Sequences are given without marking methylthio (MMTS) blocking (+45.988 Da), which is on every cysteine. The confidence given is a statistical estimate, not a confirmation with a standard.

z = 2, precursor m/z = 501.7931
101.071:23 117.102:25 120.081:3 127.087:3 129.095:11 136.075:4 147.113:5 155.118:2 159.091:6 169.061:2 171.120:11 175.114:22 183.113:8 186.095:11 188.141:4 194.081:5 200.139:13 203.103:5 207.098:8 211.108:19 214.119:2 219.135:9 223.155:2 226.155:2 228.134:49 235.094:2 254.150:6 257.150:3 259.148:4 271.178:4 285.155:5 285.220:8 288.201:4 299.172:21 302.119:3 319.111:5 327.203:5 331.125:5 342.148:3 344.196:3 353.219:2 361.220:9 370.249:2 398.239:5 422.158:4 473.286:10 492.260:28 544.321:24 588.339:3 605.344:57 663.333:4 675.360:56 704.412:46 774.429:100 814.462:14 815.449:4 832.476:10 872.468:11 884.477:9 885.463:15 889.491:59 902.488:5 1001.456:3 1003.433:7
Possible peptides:
1) IGQVIMSVR (prob. 99%)
Mods: none; Monoisotopic mass: 1001.5692 Da; Precursor error: +2.5 ppm; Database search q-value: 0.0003; Order not shown by the fragments: S7-R9
Matched peaks: Imm-Q 101.07 | a3 271.18 | int GQV 285.16 | b3 299.17 | y3-NH3 344.20 | y3 361.22 | b4 398.24 | y4 492.26 | y5 605.34 | y6 704.41 | y7-H2O 814.46 | y7-NH3 815.45 | y7 832.48 | y8-NH3 872.47 | y8 889.49
Further peaks fit a co-eluting peptide: VQVMAANLR [z=2] - b2 228.13 | y2 288.20 | b3 327.20 | y4 473.29 | y5 544.32 | y6 675.36 | y7 774.43 | y8 902.49

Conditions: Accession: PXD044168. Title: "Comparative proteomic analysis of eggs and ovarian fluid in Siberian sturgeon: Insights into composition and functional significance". Sample origin: Acipenser baerii. Egg proteins extracted in urea/CHAPS lysis buffer; FASP digestion with TCEP/MMTS and trypsin; Evosep One 88 min gradient on C18 AQ column; Orbitrap Exploris 480 data-dependent acquisition, top 40, HCD NCE 30%. The protein sample was treated with trypsin for digestion. MS/MS acquired on Orbitrap Exploris 480.